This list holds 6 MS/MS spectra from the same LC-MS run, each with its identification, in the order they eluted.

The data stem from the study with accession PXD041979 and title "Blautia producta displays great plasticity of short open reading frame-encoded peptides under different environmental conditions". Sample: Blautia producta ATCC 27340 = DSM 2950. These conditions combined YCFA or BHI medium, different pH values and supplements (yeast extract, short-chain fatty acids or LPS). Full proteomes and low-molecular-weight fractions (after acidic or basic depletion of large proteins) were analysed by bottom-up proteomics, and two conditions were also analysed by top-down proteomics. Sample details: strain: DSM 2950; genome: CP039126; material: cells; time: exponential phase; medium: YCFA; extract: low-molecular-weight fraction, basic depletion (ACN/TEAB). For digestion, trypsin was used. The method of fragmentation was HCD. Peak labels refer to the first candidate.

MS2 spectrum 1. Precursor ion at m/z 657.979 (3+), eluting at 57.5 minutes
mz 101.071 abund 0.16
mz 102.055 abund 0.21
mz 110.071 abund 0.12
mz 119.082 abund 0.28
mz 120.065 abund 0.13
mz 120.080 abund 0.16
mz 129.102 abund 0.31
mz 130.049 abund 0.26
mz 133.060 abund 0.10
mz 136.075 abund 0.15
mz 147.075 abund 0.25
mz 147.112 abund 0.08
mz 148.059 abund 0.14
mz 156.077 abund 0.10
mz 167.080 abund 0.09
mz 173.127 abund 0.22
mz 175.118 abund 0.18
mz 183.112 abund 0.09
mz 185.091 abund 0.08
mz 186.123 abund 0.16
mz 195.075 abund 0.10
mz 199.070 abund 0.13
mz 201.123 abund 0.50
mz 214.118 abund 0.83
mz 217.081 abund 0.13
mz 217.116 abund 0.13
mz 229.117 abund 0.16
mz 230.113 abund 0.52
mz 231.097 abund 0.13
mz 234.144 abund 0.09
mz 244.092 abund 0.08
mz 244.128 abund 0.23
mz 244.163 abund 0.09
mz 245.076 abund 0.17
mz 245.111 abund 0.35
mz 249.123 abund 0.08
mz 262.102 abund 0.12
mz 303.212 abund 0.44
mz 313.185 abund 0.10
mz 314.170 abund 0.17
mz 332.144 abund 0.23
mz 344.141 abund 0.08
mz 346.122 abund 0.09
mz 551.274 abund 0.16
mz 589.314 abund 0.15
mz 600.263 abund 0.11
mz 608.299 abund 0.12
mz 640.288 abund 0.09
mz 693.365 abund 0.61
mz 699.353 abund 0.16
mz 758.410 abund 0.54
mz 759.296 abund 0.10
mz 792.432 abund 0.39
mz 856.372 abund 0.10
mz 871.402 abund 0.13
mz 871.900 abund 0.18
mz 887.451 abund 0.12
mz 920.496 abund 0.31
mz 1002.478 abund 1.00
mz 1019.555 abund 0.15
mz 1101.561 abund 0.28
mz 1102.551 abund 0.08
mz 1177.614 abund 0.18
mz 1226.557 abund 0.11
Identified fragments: 101.071 is imm(Q); 120.080 is imm(F); 136.075 is imm(Y); 175.118 is y1; 230.113 is b2; 303.212 is y2; 589.314 is y11^2; 693.365 is y6; 699.353 is y13^2; 792.432 is y7; 871.402 is y16^2; 871.900 is y16^2 M+1; 920.496 is y8; 1019.555 is y9; 1177.614 is y11
Proposed peptides: {"TQDNDGYSAVQVGFADKR picked at isotope +1": "95%"}

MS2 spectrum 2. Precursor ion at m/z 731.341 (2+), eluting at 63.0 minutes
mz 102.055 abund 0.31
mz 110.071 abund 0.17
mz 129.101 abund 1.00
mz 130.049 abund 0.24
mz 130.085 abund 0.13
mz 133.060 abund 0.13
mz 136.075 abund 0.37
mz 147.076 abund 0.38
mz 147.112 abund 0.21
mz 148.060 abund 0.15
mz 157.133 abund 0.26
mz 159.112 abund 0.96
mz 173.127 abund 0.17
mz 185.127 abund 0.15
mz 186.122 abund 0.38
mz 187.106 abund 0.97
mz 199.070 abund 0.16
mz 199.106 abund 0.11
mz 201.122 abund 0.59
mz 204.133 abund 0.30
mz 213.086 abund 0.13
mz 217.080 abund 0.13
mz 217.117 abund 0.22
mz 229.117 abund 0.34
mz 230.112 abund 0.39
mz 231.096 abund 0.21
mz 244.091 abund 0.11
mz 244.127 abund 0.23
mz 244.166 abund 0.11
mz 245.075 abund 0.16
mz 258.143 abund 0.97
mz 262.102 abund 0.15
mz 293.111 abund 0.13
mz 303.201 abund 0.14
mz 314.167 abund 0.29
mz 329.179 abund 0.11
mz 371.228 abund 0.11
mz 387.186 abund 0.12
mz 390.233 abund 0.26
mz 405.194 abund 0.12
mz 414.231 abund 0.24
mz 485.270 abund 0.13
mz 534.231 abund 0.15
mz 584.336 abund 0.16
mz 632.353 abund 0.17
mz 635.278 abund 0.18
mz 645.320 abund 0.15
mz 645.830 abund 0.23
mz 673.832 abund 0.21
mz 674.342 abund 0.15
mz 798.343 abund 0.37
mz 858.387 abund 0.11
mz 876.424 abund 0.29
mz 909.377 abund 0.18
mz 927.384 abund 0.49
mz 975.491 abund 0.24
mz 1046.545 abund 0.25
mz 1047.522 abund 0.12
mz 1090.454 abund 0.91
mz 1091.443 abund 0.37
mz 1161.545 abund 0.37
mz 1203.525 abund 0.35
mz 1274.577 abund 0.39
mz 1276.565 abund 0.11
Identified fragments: 102.055 is imm(E); 129.101 is y1-H2O; 130.085 is y1-NH3; 136.075 is imm(Y); 147.112 is y1; 159.112 is a2; 187.106 is b2; 258.143 is b3; 371.228 is b4; 387.186 is y3-H2O; 405.194 is y3; 534.231 is y4; 635.278 is y5; 645.320 is b6-H2O; 798.343 is y6; 909.377 is y7-H2O; 927.384 is y7; 1090.454 is y8; 1203.525 is y9; 1274.577 is y10
Proposed peptides: {"SVALYEYTEEEK picked at isotope +1": "99%"}

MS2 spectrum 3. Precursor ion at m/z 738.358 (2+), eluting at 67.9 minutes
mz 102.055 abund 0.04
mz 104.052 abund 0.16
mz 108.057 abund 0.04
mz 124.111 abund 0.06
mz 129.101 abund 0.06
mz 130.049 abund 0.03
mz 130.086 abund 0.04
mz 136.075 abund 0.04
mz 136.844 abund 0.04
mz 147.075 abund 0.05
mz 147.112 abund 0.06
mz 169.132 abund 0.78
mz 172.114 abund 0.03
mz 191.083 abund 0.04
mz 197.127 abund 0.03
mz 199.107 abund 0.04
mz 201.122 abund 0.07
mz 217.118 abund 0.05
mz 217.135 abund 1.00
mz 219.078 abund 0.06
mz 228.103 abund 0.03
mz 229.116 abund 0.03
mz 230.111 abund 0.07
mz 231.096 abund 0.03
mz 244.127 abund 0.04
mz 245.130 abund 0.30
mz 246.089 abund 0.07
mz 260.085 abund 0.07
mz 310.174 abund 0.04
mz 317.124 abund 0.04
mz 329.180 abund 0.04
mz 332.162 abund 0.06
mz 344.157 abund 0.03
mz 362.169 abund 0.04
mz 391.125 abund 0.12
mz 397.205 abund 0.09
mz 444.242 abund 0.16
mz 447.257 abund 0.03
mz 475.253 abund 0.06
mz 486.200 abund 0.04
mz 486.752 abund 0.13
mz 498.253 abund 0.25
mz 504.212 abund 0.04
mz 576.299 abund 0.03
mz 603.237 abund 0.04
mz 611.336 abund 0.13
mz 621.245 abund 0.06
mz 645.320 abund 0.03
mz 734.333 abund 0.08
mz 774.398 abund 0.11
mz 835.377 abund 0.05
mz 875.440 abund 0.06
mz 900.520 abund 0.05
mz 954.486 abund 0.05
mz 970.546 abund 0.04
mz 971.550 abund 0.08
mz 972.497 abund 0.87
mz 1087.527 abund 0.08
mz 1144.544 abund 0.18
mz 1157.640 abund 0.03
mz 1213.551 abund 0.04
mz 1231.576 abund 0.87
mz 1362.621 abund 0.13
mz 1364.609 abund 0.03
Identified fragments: 104.052 is imm(M); 129.101 is y1-H2O; 130.086 is y1-NH3; 136.075 is imm(Y); 147.112 is y1; 191.083 is int(MS-CO); 199.107 is int(PT); 217.135 is a2; 219.078 is int(MS); 245.130 is b2; 260.085 is int(SGD); 310.174 is y2; 332.162 is b3; 344.157 is int(PTY-H2O); 362.169 is int(PTY); 391.125 is int(MSGD); 397.205 is y3; 475.253 is int(PTYI); 486.200 is b5-H2O; 486.752 is y8^2; 498.253 is y4; 504.212 is b5; 576.299 is int(PTYIT); 611.336 is y5; 774.398 is y6; 875.440 is y7; 954.486 is y8-H2O; 972.497 is y8; 1087.527 is y9; 1144.544 is y10; 1231.576 is y11; 1362.621 is y12
Proposed peptides: {"IMSGDPTYITSYK": "99%"}

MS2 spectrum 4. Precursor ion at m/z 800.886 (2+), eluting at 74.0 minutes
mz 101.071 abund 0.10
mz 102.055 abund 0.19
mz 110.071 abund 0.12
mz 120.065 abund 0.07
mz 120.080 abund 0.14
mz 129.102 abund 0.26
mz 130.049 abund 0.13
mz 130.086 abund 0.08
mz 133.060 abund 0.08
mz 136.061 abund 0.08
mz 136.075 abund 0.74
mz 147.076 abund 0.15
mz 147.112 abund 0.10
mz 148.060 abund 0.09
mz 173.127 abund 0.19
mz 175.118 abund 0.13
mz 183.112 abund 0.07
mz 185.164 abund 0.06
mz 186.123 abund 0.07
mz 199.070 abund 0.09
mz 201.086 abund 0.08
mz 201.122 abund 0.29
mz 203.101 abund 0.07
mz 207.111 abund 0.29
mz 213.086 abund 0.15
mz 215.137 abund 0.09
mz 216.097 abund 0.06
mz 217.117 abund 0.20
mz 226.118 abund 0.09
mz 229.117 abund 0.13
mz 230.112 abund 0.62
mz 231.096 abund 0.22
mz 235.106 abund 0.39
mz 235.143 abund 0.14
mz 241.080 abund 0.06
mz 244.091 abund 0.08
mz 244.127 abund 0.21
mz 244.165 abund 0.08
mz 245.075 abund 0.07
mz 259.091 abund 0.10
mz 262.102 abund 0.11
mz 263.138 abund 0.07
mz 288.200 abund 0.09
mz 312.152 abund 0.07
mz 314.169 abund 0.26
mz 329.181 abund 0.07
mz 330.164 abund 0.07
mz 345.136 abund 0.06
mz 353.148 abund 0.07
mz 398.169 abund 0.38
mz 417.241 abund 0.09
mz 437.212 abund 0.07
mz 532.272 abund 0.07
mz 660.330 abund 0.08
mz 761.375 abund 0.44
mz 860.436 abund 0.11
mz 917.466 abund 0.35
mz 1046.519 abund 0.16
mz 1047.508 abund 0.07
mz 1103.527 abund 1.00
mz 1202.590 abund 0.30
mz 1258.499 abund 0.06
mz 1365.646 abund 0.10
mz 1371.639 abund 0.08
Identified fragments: 101.071 is imm(Q); 102.055 is imm(E); 120.080 is imm(F); 136.075 is imm(Y); 173.127 is int(VT-CO); 175.118 is y1; 183.112 is int(VT-H2O); 201.122 is int(VT); 207.111 is a2; 216.097 is int(QD-CO); 230.112 is int(TQ); 235.106 is b2; 235.143 is int(YV-CO); 244.091 is int(QD); 245.075 is int(DE); 263.138 is int(YV); 288.200 is y2; 329.181 is int(VTQ); 345.136 is int(TQD); 398.169 is b3; 417.241 is y3; 532.272 is y4; 660.330 is y5; 761.375 is y6; 860.436 is y7; 917.466 is y8; 1046.519 is y9; 1103.527 is y10; 1202.590 is y11; 1365.646 is y12
Proposed peptides: {"SFYVGEGVTQDEIR picked at isotope +1": "99%"}

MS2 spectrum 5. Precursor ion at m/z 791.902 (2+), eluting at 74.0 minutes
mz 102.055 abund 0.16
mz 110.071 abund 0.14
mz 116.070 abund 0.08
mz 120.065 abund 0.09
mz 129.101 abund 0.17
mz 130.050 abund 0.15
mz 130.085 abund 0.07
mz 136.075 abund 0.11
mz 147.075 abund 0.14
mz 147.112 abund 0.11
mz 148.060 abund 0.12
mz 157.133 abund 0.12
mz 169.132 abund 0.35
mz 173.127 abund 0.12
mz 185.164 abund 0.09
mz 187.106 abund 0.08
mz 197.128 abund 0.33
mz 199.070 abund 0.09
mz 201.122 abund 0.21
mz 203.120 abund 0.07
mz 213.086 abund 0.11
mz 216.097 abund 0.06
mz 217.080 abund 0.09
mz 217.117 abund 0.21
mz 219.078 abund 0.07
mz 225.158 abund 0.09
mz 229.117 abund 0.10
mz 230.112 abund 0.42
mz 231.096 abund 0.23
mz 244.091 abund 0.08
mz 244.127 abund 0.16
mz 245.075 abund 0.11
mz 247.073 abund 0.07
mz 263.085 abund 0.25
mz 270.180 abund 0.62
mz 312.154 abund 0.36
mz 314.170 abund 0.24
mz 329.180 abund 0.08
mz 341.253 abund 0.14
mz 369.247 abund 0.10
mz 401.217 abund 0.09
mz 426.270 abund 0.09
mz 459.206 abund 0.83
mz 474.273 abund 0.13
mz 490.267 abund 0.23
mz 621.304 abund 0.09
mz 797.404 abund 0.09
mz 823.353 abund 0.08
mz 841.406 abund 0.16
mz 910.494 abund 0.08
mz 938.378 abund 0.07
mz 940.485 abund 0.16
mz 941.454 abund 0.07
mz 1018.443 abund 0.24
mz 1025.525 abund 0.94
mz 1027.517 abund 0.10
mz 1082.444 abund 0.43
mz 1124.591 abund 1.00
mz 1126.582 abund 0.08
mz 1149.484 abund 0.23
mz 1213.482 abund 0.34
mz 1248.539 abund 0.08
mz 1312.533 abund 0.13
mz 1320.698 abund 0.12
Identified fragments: 102.055 is imm(E); 130.050 is y1-H2O; 148.060 is y1; 157.133 is a2; 245.075 is y2-H2O; 263.085 is y2; 312.154 is int(DVP); 459.206 is y4; 797.404 is b7; 910.494 is b8; 1025.525 is b9; 1124.591 is b10; 1320.698 is b12
Proposed peptides: {"ALPTREEIDVPVDE": "90%"}

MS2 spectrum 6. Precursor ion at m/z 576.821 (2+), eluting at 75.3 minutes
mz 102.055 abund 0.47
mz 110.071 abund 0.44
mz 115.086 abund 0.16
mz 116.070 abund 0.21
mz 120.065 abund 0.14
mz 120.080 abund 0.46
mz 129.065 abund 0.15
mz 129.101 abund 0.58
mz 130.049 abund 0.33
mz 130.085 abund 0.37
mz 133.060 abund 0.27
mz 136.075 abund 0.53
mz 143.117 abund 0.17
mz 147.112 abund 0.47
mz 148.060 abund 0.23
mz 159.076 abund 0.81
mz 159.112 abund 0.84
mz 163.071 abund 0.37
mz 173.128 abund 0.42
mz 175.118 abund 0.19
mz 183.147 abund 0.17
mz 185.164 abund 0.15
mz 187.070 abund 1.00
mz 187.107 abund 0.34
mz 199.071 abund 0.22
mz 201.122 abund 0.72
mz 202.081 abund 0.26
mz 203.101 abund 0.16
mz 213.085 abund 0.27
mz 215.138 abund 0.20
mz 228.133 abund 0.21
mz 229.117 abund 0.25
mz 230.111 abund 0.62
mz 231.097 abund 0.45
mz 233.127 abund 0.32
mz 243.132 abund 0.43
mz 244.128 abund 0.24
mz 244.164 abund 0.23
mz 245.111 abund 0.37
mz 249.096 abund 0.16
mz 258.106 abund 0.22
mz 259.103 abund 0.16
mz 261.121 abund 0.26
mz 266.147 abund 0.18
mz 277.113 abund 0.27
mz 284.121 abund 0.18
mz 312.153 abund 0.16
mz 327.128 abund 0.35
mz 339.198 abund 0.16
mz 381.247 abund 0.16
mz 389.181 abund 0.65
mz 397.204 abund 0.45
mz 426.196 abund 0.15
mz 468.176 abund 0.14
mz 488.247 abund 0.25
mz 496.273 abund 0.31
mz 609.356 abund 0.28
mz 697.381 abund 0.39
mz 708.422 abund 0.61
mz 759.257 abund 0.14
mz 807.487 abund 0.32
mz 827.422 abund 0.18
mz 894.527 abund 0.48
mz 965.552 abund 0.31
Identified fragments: 129.101 is y1-H2O; 130.085 is y1-NH3; 136.075 is imm(Y); 147.112 is y1; 159.076 is a2; 187.070 is b2; 230.111 is a3; 258.106 is b3; 327.128 is b4-H2O; 397.204 is y3; 426.196 is b5-H2O; 496.273 is y4; 609.356 is y5; 708.422 is y6; 807.487 is y7; 894.527 is y8; 965.552 is y9
Proposed peptides: {"DAASVVLVSYK picked at isotope +1": "99%"}